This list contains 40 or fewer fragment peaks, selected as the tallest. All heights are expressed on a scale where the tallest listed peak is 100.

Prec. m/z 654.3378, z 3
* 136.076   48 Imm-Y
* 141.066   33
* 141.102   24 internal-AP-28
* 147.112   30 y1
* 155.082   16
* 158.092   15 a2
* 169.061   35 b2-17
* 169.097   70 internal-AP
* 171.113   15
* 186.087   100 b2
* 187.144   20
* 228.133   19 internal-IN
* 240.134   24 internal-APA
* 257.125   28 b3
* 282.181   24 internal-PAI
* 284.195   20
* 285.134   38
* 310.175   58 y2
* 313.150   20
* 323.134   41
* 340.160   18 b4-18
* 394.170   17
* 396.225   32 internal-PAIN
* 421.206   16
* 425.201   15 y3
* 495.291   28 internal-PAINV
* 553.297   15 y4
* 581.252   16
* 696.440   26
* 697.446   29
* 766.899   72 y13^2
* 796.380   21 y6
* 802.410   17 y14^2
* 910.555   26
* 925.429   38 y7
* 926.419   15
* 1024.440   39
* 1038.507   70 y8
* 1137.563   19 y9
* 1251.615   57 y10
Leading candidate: ANATAPAINVIENEKDYK, probability 99%
Monoisotopic mass: 1959.9902 Da
Precursor mass error: +0.7 ppm
Matched intensity: 69%
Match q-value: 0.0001
Measured neutral mass: 1959.992 Da

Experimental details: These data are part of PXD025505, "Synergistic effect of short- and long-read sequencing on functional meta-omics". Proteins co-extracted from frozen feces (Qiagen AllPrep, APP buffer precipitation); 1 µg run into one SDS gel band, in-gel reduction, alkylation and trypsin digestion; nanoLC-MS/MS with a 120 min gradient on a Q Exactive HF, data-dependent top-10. The sample: organism: human gut metagenome; material: feces; clinical group: healthy; extract: protein fraction from sequential DNA/RNA/protein extraction, in-gel tryptic digest. Protease for the digest: trypsin. The instrument was Q Exactive HF.